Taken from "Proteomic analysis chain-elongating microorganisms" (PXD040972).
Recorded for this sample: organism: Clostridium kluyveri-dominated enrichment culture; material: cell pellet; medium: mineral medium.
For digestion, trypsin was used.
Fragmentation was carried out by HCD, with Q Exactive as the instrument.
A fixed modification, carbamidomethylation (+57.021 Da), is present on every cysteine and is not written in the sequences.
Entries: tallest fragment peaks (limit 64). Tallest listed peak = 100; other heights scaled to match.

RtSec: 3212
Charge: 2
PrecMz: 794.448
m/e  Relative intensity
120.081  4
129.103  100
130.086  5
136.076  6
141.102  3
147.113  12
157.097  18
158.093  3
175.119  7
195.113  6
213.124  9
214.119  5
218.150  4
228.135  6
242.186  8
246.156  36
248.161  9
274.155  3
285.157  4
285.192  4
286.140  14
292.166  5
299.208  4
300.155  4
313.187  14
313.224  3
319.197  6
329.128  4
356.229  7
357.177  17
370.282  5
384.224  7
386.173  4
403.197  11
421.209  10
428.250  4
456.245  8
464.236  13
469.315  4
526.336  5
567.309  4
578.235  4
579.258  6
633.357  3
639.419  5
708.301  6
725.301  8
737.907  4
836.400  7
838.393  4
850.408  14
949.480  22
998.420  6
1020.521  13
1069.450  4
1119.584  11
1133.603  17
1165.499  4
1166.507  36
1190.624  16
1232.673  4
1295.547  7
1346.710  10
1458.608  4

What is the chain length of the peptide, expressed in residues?
The peptide has 16 residues.

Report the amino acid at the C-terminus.
Lysine, i.e. K.

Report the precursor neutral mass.
By the relation M = (m/z − 1.00728) × 2, M is 1586.881 Da.

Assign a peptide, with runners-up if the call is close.
IKGVAGIVGCSNLTAK
Match probability: 99%

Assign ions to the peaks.
147.11 is y1; 218.15 is y2; 319.20 is y3; 633.36 is y6; 850.41 is y8; 949.48 is y9; 1119.58 is y11; 1190.62 is y12; 1346.71 is y14; 737.91 is y15^2; 242.19 is b2; 299.21 is b3; 469.32 is b5; 526.34 is b6; 639.42 is b7; 129.10 is y1-H2O; 130.09 is y1-NH3; 228.14 is int. GVA; 285.16 is int. GVAG; 285.19 is int. KGV; 356.23 is int. KGVA

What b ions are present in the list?
b2, b3, b5, b6 and b7.

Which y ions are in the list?
y1, y2, y3, y6, y8, y9, y11, y12, y14 and y15.

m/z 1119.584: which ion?
Peak m/z 1119.584 -> y11: the last 11 residues (GIVGCSNLTAK), charge 1+.

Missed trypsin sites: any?
1: after K2.